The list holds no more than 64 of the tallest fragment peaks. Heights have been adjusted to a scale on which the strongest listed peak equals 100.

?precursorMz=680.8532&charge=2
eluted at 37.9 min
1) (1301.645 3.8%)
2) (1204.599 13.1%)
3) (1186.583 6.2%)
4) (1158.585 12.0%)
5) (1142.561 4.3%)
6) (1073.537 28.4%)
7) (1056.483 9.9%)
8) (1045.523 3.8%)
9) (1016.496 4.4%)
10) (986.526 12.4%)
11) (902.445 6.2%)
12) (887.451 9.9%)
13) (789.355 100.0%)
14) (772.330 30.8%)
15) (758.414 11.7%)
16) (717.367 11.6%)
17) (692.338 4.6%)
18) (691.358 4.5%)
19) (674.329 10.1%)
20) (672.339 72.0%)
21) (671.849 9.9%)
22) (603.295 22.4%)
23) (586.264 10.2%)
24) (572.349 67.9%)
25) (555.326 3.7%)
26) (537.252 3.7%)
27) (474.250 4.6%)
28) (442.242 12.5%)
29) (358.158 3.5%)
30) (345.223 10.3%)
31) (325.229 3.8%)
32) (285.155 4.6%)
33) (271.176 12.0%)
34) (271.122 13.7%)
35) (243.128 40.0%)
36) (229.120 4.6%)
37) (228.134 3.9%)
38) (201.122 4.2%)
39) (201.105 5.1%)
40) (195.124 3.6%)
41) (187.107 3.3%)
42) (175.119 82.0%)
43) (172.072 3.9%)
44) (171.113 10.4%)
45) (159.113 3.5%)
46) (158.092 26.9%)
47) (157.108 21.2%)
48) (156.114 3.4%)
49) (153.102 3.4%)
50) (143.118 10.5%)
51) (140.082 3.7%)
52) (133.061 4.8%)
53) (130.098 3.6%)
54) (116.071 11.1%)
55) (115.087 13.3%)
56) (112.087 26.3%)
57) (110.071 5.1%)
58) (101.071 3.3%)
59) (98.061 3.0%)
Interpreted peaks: immonium R-NH3 (112.087), internal GL-CO (143.118), y1-H2O (157.108), y1-NH3 (158.092), internal SV-CO (159.113), internal GL (171.113), internal NG (172.072), y1 (175.119), internal SV (187.107), internal VE-CO (201.122), internal IN (228.134), internal VE (229.120), b2-NH3 (271.122), y2-NH3 (271.176), internal ING (285.155), y3 (345.223), b3-NH3 (358.158), y4-NH3 (442.242), b4 (474.250), b10 2+ (537.252), y5-NH3 (555.326), y5 (572.349), b5-NH3 (586.264), b5 (603.295), precursor-H2O 2+ (671.849), precursor-NH3 2+ (672.339), b6 (674.329), y7 (758.414), b7-NH3 (772.330), b7 (789.355), y8 (887.451), b8 (902.445), y9 (986.526), b9 (1016.496), b10-NH3 (1056.483), y10 (1073.537), a11 (1158.585), b11 (1186.583), y11 (1204.599)
Assignment: RMSVEADINGLR (99%)
Molecular formula: C55H97N19O19S
Calculated monoisotopic mass: 1359.6929 Da
Error: -0.8 ppm
Explained intensity: 84%
Bonds covered: 11 of 11
Order not fixed by the main ion series: none

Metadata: The sample comes from Homo sapiens. Proteins were proteolysed with trypsin. These spectra were measured on LTQ Orbitrap Velos.